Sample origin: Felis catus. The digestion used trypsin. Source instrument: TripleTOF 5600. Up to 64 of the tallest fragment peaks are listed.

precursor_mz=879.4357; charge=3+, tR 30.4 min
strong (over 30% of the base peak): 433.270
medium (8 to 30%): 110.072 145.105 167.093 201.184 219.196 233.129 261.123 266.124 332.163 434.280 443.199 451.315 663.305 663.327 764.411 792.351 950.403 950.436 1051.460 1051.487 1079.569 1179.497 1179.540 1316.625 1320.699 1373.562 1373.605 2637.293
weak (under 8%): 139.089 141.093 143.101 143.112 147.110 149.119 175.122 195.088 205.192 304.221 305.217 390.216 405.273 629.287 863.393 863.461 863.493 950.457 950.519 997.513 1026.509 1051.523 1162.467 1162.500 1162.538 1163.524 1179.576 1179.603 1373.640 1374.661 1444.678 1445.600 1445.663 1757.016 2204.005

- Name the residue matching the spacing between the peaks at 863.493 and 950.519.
  The gap amounts to 87.026; the matching residue is serine (S) at residue mass 87.032.

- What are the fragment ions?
  immonium H 110.072, internal-GH-CO 167.093, y1 175.122, internal-GH 195.088, internal-PY-CO 233.129, internal-PY 261.123, internal-HQ 266.124, y6++ 332.163, y4 390.216, a1 405.273, b1 433.270, y6 663.327, b4 764.411, y7 792.351, y8 863.393, b5 863.493, y9 950.436, b6 950.519, y10 1051.487, b7 1079.569, y11-NH3 1162.500, y11 1179.540, b10 1320.699, y13 1373.605, y14 1444.678, y21 2204.005

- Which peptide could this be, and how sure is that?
  (+304.21)-QPYAVSELAGHQTSAESWGTGR (secure)